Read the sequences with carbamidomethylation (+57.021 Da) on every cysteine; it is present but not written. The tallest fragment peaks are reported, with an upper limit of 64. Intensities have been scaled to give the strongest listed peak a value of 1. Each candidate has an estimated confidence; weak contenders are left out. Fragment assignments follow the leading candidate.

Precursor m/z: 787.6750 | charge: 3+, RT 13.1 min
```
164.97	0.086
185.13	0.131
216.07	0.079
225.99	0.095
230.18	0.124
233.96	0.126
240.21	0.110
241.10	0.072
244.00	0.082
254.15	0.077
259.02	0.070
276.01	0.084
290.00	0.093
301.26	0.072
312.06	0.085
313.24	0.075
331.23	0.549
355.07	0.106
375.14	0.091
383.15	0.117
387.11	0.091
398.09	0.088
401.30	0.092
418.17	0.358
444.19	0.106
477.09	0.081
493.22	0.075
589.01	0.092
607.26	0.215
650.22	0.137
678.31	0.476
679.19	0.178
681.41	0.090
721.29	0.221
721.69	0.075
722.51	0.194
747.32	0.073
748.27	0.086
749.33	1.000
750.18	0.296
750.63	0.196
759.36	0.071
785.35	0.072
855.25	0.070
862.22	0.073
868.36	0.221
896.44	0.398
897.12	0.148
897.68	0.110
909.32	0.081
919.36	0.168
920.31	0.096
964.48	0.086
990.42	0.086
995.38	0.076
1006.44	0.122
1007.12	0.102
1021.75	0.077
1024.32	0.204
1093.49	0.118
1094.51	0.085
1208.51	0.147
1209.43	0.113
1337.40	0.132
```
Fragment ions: y3 (331.23), y4 (418.17), y7 (747.32), y8 (862.22), y9 (919.36), y10 (1006.44), y11 (1093.49), y12 (1208.51), y13 (1337.40), b3 (387.11), b4 (444.19), b5 (607.26), b7 (749.33), b7++ (375.14), b8 (896.44), b9 (1024.32), b13++ (721.69), b14++ (750.63), y2-H2O (216.07), b2-H2O (240.21), b19-H2O++ (1007.12), a2 (230.18), a8 (868.36), b6 or b12++ (678.31), b7 M+1 (750.18), y9 M+1 (920.31), y11 M+1 (1094.51), y12 M+1 (1209.43)
Proposed peptide: RTEGYAAFQEDSSGDEAESPSK [very strong]
Modifications: none; Intensity explained: 62%; Backbone bonds with an ion: 14 of 21; From protein: RalA-binding protein 1 (RALBP1, Q15311); Position in protein: 81-102; Taxon: Homo sapiens; Neutral mass: 2360.003 Da

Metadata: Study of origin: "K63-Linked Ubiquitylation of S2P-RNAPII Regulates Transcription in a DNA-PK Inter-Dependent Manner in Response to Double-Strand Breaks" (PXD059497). Organism(s): Homo sapiens. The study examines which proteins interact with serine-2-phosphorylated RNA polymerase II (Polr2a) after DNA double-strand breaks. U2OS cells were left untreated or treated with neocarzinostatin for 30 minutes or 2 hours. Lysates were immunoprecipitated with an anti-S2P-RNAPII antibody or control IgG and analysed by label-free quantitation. Sample conditions: strain: U2OS; material: cell lysate immunoprecipitate; treatment: untreated control; antibody: control IgG; extract: immunoprecipitation, on-bead digestion. Proteins were subjected to digestion with trypsin. For these measurements the instrument was Orbitrap Fusion Lumos and fragmentation was done by HCD. Fragments were measured at unit resolution, so match them within 0.5 m/z.